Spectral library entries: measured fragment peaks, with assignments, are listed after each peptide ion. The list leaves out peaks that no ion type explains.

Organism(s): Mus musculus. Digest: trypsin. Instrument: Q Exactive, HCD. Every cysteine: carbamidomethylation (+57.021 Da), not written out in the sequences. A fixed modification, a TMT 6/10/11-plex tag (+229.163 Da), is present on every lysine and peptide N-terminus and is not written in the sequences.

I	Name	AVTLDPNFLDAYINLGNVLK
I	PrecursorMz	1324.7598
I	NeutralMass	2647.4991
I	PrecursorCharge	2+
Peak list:
120.081  5 (imm. F)
136.076  5 (imm. Y)
212.103  8 (int PN)
230.171  74 (whole tag)
273.213  30 (a1)
301.208  68 (b1)
359.171  2 (int PNF)
372.282  18 (a2)
376.276  35 (y1)
400.276  49 (b2)
473.329  8 (a3)
483.313  11 (b3-H2O)
489.361  23 (y2)
501.324  44 (b3)
586.414  5 (a4)
587.283  4 (int PNFLD)
588.426  5 (y3)
596.398  7 (b4-H2O)
614.408  16 (b4)
702.471  4 (y4)
729.435  100 (b5)
759.493  14 (y5)
872.576  3 (y6)
940.530  6 (b7)
986.618  9 (y7)
1087.598  2 (b8)
1099.707  7 (y8)
1315.713  5 (b10)
1333.802  6 (y10)
Estimated confidence: 99%

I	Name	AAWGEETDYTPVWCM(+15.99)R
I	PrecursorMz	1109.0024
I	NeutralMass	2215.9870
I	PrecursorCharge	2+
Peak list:
136.076  8 (imm. Y)
158.093  5 (y1-NH3)
159.092  14 (imm. W)
169.134  6 (int PV-CO)
175.119  13 (y1)
197.129  5 (int PV)
230.171  100 (whole tag)
258.156  4 (y2-CH4SO)
273.213  36 (a1)
301.208  65 (b1)
344.250  19 (a2)
347.117  5 (int WC)
372.245  61 (b2)
418.188  5 (y3-CH4SO)
530.330  15 (a3)
558.324  19 (b3)
604.265  7 (y4-CH4SO)
615.344  12 (b4)
716.396  6 (a5)
744.390  11 (b5)
800.388  16 (y6-CH4SO)
873.428  10 (b6)
1064.497  20 (y8-CH4SO)
1077.004  13 (parent-CH4SO^2+)
1077.504  20 (parent-CH4SO^2+ isotope)
1089.507  18 (b8)
1252.572  6 (b9)
1353.619  5 (b10)
Estimated confidence: 98%